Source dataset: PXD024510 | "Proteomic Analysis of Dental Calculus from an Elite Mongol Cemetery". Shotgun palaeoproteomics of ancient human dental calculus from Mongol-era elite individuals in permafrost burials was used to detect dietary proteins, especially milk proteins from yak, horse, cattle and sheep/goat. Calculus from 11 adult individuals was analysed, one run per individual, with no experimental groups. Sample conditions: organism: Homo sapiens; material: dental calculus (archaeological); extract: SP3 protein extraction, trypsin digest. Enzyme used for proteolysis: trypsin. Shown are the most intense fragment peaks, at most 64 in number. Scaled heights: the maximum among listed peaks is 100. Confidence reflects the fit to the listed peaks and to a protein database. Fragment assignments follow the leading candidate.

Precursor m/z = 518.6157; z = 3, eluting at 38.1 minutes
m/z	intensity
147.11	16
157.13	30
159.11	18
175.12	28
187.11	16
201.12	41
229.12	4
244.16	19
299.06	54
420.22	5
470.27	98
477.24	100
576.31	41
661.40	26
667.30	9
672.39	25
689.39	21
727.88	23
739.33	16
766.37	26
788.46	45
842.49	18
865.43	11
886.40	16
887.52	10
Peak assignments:
y_1 +R: 175.12
y_4 +GST: 420.22
y_5 +G: 477.24
y_6 +V: 576.31
y_7 +L: 689.39
y_8 +V: 788.46
y_9 +V: 887.52
y_14^2+: 727.88
b_2 +VS: 187.11
b_6: 667.30
b_7 +V: 766.37
b_8 +V: 865.43
a_2: 159.11
int DI-CO: 201.12
int DI: 229.12
Assignment: VSDIDHVVLVGGSTR
Est. probability: 0.99
Error: +2.8 ppm
Share of listed intensity explained: 55%
Bonds covered: 9 of 14
Measured neutral mass: 1552.825 Da
Order not fixed by the main ion series: D3-H6, G12-T14